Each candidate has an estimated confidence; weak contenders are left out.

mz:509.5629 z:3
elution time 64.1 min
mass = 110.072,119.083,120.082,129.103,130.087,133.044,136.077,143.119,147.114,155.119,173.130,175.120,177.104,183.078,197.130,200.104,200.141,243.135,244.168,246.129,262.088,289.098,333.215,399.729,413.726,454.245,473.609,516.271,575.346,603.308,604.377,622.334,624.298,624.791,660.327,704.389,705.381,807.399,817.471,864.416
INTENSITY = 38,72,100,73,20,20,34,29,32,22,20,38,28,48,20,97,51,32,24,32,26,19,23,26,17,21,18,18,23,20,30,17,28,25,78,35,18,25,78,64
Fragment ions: y(1) +R = 175.12, y(4) +GHF = 516.27, y(5) +S = 603.31, y(6) +G = 660.33, y(7) +F = 807.40, y(8) +G = 864.42, b(2) +TC(+57.02) = 262.09, y(11)-H2O^2 = 624.30, y(11)-NH3^2 = 624.79, imm H = 110.07, imm F = 120.08, imm C(cam) = 133.04
Suggested sequence: TC(+57.02)QC(+57.02)LGFGSGHFR
Match probability: 0.99
Alternatives: none in contention
Monoisotopic mass: 1525.6555 Da
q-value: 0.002
From protein: Fibronectin (Fn1, P11276)
Termini: one end was not made by the enzyme
Stretches of unproven order: T1-C2, Q3-L5, G10-F12

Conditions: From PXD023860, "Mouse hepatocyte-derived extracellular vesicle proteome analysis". The sample under study is from Mus musculus. Sample details: strain: AML12; material: extracellular vesicles from hepatocyte conditioned medium; genotype: wild type; medium: serum-free medium; time: 48 h conditioning; extract: ultracentrifugation EV pellet. Cleavage enzyme: trypsin. Acquisition was done on Q Exactive.